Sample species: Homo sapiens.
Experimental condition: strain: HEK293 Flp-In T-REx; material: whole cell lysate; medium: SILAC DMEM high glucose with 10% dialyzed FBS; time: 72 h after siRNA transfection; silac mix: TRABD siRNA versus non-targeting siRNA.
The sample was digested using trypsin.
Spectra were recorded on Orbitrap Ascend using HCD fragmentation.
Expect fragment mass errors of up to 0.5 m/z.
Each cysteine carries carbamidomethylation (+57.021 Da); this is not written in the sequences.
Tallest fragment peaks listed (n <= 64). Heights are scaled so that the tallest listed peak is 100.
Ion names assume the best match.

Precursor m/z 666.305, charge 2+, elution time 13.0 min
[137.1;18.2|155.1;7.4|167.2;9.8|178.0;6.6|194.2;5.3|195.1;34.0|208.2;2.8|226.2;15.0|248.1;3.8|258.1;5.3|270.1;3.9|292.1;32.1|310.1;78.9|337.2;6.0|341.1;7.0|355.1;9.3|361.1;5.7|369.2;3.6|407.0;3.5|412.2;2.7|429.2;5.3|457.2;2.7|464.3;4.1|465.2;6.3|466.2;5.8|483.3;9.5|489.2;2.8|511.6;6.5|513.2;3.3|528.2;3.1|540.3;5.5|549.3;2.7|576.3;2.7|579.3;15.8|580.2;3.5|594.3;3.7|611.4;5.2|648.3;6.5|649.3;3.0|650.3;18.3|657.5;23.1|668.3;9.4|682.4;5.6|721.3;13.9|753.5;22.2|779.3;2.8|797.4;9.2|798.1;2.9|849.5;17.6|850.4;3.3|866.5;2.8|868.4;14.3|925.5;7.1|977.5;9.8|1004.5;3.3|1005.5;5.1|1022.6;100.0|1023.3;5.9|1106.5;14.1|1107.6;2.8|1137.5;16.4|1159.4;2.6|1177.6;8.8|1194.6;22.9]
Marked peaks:
* 155.1 = y1 +K[Label:13C(6)15N(2)]
* 226.2 = y2 +A
* 355.1 = y3 +E
* 483.3 = y4 +Q
* 611.4 = y5 +Q
* 682.4 = y6 +A
* 753.5 = y7 +A
* 868.4 = y8 +D
* 925.5 = y9 +G
* 1022.6 = y10 +P
* 1137.5 = y11 +D
* 1194.6 = y12 +G
* 195.1 = b2 +HG
* 310.1 = b3 +D
* 464.3 = b5 +PG
* 579.3 = b6 +D
* 650.3 = b7 +A
* 721.3 = b8 +A
* 849.5 = b9 +Q
* 977.5 = b10 +Q
* 1106.5 = b11 +E
* 1177.6 = b12 +A
* 137.1 = y1-H2O
* 208.2 = y2-H2O
* 337.2 = y3-H2O
* 465.2 = y4-H2O
* 594.3 = y5-NH3
* 1004.5 = y10-H2O
* 1005.5 = y10-NH3
* 292.1 = b3-H2O
* 167.2 = a2
* 657.5 = parent-H2O(2+)
* 580.2 = b6+i
* 1107.6 = b11+i
Top candidate: HGDPGDAAQQEAK[Label:13C(6)15N(2)] (prob. 99%)
Monoisotopic mass: 1330.5993 Da
Share of listed intensity explained: 81%
Bonds covered: 12 of 12
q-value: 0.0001
Source protein: Programmed cell death protein 5 (PDCD5, O14737)
Location: 21-33
Observed mass: 1330.595 Da